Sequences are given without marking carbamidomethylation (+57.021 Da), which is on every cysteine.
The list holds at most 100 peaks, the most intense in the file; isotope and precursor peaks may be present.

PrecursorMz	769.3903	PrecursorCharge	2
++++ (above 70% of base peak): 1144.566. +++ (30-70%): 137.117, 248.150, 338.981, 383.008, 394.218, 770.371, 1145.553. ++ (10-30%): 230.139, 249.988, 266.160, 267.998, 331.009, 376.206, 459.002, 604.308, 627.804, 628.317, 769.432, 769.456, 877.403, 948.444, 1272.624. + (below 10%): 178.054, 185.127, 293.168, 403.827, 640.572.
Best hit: EK[+8.0142]QPVAGSEGAQYR[+10.0083]
How sure: 0.90
Also possible: none in contention
Mods: a heavy SILAC label on K2 and a heavy SILAC label on R14; Chemical formula: C52[13C]12H102N14[15N]6O23; Calculated mass: 1536.7651 Da; Error: +0.6 ppm; Explained intensity: 49%; Cleavages seen: 6 of 13; Source protein: Testin (TES, Q9UGI8); Protein positions: 133-146; Observed mass: 1536.766 Da; Stretches of unproven order: E1-K2, P4-V5, G7-E9, G10-Y13
Identified fragments: 185.127 = y1, 248.150 = b2-H2O, 266.160 = b2, 376.206 = b3-H2O, 394.218 = b3, 604.308 = y5, 627.804 = y12-H2O²⁺, 877.403 = y8, 948.444 = y9, 1144.566 = y11, 1272.624 = y12

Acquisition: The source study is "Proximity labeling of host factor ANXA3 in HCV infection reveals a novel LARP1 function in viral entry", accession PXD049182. Experimental condition: organism: Homo sapiens; hepatitis C virus; strain: Huh7.5; material: cell lysate streptavidin pull-down; extract: biotinylated proteins, streptavidin enrichment, in-gel trypsin digest. Peptides were produced with trypsin as the protease. The instrument in this experiment was Q Exactive; ions were fragmented by HCD.